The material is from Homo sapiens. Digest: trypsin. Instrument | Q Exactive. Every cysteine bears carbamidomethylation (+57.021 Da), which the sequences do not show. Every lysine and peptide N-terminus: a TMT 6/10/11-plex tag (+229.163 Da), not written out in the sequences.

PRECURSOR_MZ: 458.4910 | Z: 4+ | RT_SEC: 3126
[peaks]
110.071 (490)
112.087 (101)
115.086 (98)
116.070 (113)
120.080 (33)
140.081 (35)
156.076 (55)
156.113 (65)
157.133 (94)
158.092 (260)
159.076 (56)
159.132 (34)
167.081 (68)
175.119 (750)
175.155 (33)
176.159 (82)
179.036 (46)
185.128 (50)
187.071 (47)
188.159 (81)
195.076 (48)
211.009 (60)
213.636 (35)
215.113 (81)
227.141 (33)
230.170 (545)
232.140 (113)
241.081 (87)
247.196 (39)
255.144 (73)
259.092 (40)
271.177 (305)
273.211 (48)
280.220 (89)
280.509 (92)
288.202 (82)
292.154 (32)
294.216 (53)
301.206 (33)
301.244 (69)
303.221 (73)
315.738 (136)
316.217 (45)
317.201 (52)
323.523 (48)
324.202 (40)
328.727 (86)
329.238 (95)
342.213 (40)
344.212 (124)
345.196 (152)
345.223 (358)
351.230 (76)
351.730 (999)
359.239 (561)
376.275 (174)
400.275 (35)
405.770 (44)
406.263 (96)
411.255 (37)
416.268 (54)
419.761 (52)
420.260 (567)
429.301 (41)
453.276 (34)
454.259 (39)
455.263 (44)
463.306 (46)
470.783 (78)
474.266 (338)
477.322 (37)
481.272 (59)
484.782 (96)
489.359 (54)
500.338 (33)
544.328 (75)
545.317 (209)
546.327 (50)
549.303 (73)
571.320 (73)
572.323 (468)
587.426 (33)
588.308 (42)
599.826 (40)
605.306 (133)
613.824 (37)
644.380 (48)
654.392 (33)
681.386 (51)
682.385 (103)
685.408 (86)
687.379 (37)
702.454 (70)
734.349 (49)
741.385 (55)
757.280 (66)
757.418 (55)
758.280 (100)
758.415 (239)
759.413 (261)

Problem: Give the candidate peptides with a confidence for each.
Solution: KN[Deamidated]HEEEMN[Deamidated]ALR
Assignment confidence: firm

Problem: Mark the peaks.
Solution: 110.071 -> Imm-H, 112.087 -> Imm-R-17, 157.133 -> internal-AL-28, 158.092 -> y(1)-17, 159.076 -> internal-N[Deamidated]A-28, 175.119 -> y(1), 185.128 -> internal-AL, 187.071 -> internal-N[Deamidated]A, 230.170 -> whole tag, 241.081 -> internal-EE-18, 259.092 -> internal-EE, 271.177 -> y(2)-17, 280.509 -> b(3)^3, 288.202 -> y(2), 294.216 -> b(1)^2, 323.523 -> b(4)^3, 342.213 -> y(3)-17, 351.730 -> b(2)^2, 359.239 -> y(3), 411.255 -> b(3)-18^2, 420.260 -> b(3)^2, 474.266 -> y(4), 484.782 -> b(4)^2, 549.303 -> b(5)^2, 587.426 -> b(1), 605.306 -> y(5), 613.824 -> b(6)^2, 702.454 -> b(2), 734.349 -> y(6)

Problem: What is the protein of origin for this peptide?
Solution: Keratin, type I cytoskeletal 14 (KRT14, P02533), residues 251 to 261; number of other genes with the same peptide: 1.

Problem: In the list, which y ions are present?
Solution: y1, y2, y3, y4, y5 and y6.

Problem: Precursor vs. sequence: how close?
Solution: Computed m/z 458.4910, giving +0.1 ppm error.

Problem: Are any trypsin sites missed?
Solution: The count is 1, after K1.